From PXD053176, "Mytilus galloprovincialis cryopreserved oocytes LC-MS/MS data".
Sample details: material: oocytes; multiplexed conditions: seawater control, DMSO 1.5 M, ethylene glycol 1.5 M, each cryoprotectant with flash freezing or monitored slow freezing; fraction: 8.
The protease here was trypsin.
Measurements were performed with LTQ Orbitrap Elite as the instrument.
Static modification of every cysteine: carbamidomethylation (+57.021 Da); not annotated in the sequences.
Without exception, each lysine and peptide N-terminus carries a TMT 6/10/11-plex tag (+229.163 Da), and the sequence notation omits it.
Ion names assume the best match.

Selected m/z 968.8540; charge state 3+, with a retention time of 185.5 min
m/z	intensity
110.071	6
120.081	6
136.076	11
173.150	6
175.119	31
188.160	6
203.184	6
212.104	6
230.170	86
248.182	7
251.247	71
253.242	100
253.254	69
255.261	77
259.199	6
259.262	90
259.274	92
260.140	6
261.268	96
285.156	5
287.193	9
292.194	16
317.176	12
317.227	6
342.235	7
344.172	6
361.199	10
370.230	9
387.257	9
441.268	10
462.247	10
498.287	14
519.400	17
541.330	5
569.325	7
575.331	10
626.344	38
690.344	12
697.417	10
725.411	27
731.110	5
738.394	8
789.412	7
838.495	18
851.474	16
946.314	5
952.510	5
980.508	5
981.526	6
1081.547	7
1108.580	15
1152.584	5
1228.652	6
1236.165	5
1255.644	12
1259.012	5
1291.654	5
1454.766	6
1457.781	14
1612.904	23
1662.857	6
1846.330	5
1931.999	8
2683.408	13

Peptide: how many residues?
22 amino acid residues.

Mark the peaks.
175.12 y1 +R, 361.20 y2 +W, 462.25 y3 +T, 575.33 y4 +I, 738.39 y5 +Y, 851.47 y6 +L, 980.51 y7 +E, 1108.58 y8 +Q, 1255.64 y9 +F, 1612.90 y10 +K, 1932.00 y13 +GFD, 1236.17 y20²⁺, 287.19 b1 +G, 690.34 b6, 789.41 b7 +V, 344.17 y2-NH3, 370.23 b2-CH4SO, 441.27 b3-CH4SO, 498.29 b4-CH4SO, 569.33 b5-CH4SO, 626.34 b6-CH4SO, 725.41 b7-CH4SO, 838.50 b8-CH4SO, 1228.65 b12-CH4SO, 259.20 a1, 120.08 imm(F), 136.08 imm(Y), 230.17 tag ion

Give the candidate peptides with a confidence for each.
GM(ox)AGAGVLAGFDKFQELYITWR - almost certain

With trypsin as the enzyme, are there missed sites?
Yes: after K13 (1 in all).

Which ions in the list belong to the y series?
y1, y2, y3, y4, y5, y6, y7, y8, y9, y10, y13 and y20.